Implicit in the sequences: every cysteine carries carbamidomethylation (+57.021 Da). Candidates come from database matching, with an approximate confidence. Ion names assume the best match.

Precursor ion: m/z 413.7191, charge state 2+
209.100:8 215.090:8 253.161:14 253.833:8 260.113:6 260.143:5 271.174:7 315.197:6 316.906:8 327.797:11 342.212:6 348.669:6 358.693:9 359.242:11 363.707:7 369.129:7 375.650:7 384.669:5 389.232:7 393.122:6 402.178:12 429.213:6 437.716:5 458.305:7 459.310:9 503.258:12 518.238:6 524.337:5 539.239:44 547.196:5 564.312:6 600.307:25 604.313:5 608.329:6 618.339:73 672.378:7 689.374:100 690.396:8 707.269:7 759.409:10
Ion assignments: 209.100: b(2); 271.174: y(2)-NH3; 342.212: y(3)-NH3; 359.242: y(3); 369.129: b(3); 402.178: int(ACVA); 458.305: y(4); 539.239: b(5); 618.339: y(5); 689.374: y(6)
Peptide candidates:
1. HACVAIR (prob. 98%)
Modified residues: only the fixed ones
Calculated mass: 825.4279 Da
Explained intensity: 54%
Bonds covered: 5 of 6
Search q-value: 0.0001
Protein match: NAD/mycothiol-dependent formaldehyde dehydrogenase (CCNA_03124, A0A0H3CBH0)
Location: 148-154
Species: Caulobacter vibrioides
Observed mass: 825.424 Da
Residues whose order the peaks leave open: I6-R7

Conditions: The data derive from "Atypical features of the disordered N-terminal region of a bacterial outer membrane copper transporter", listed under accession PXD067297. Sample origin: Caulobacter vibrioides NA1000. Sample conditions: strain: NA1000; medium: PYE. Proteins were proteolysed with trypsin. Spectrometer: timsTOF Pro.